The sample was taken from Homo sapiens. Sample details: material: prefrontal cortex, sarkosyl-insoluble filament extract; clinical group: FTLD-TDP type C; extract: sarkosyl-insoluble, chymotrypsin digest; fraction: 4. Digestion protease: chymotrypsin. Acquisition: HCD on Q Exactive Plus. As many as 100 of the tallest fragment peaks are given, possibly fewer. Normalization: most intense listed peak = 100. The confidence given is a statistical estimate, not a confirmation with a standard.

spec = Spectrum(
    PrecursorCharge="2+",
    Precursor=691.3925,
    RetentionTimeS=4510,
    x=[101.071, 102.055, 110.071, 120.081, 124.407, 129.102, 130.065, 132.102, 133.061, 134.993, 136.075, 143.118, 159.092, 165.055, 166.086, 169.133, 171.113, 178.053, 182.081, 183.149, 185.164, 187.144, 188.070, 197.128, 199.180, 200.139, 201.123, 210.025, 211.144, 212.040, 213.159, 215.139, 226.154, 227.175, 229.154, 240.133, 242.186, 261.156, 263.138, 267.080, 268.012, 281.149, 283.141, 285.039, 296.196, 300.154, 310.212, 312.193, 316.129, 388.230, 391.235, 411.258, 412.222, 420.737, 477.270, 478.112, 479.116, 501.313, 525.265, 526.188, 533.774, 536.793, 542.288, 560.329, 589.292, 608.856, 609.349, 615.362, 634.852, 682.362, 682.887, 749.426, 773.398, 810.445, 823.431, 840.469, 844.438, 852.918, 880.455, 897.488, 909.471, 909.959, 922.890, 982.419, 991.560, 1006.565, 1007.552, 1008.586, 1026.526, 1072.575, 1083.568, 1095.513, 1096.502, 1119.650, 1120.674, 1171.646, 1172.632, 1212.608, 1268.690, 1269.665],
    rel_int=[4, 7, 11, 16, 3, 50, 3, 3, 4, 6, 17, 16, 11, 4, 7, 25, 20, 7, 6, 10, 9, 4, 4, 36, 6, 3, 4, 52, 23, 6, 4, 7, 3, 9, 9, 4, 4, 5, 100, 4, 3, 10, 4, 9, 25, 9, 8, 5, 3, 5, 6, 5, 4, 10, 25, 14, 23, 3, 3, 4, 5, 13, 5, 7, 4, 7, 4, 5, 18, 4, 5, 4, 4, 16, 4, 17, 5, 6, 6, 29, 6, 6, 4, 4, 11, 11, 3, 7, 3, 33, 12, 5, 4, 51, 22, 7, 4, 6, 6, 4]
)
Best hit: IPVPARDLEKPF [0.99]
Molecular formula: C65H104N16O17; Error: -4.4 ppm; Matched intensity: 31%; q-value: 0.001; Protein's organism: Homo sapiens
What each peak is:
| m/z | ion |
|---|---|
| 263.138 | y2 |
| 1119.650 | b10 |
| 1072.575 | y9 |
| 211.144 | b2 |
| 634.852 | y11²⁺ |
| 120.081 | immonium F |
| 536.793 | y9²⁺ |
| 991.560 | b9 |
| 183.149 | a2 |
| 310.212 | b3 |
| 1171.646 | y10 |
| 608.856 | b11²⁺ |
| 560.329 | b10²⁺ |
| 166.086 | y1 |
| 102.055 | immonium E |
| 391.235 | y3 |
| 1268.690 | y11 |
| 682.887 | precursor-NH3²⁺ |
| 749.426 | b7 |